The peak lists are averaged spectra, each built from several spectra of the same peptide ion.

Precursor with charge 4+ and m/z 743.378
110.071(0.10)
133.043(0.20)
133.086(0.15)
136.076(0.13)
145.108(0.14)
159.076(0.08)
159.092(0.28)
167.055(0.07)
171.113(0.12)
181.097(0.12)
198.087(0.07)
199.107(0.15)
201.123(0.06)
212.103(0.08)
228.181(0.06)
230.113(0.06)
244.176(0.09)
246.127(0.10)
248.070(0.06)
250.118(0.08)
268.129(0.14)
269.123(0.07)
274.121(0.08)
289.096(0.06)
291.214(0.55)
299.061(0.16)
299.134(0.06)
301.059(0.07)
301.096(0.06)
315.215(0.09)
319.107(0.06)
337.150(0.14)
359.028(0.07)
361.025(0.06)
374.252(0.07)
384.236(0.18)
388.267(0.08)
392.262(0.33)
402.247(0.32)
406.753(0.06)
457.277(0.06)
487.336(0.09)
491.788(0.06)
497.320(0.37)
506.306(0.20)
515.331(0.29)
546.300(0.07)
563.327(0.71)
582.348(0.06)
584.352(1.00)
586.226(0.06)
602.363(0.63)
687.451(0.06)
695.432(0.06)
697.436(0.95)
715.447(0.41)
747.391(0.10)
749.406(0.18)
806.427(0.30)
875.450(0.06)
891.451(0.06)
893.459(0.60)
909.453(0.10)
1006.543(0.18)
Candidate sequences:
1. (itraq4)-VASISLP(ox)TSC(cam)ASAGTQC(cam)LISGWGNTK(itraq4)	0.90
2. (itraq4)-VASISLPTSC(cam)ASAGTQC(cam)LISGW(ox)GNTK(itraq4)	0.05
Formula: C120[13C]6H208N34[15N]2O42S2
Share of listed intensity explained: 78%
What each peak is for the first candidate: 133.04 is Imm-C(cam), 145.11 is intact tag, 159.08 is int. AS, 159.09 is Imm-W, 201.12 is int. SI, 212.10 is int. TQ-H2O, 230.11 is int. TQ, 244.18 is b1, 246.13 is int. C(cam)L-CO, 248.07 is int. SC(cam), 274.12 is int. C(cam)L, 289.10 is int. QC(cam), 291.21 is y1, 301.10 is int. SC(cam)A-H2O, 315.22 is b2, 319.11 is int. SC(cam)A, 374.25 is a3, 384.24 is b3-H2O, 392.26 is y2, 402.25 is b3, 487.34 is a4, 497.32 is b4-H2O, 506.31 is y3, 515.33 is b4, 546.30 is y4-NH3, 563.33 is y4, 584.35 is b5-H2O, 602.36 is b5, 687.45 is a6, 697.44 is b6-H2O, 715.45 is b6, 749.41 is y5, 806.43 is y6, 875.45 is y7-H2O, 893.46 is y7, 1006.54 is y8

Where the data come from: Organism: Plasmodium falciparum. Fragmentation used: HCD.